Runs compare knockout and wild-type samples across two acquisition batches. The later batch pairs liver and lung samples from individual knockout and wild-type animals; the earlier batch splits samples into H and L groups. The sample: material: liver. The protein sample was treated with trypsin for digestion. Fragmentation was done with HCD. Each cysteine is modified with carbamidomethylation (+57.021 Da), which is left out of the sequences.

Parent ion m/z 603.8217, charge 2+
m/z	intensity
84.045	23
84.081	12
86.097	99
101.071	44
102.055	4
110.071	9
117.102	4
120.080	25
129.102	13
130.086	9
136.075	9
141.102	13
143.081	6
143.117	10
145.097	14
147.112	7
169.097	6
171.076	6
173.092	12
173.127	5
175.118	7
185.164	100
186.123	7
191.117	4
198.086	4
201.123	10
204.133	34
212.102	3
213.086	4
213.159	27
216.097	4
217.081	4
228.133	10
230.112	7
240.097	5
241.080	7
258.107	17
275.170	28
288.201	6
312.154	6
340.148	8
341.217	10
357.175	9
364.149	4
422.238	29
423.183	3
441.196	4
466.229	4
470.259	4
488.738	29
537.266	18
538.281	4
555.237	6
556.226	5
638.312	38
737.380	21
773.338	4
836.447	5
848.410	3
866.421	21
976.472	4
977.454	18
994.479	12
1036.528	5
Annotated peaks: -
First choice: no confident match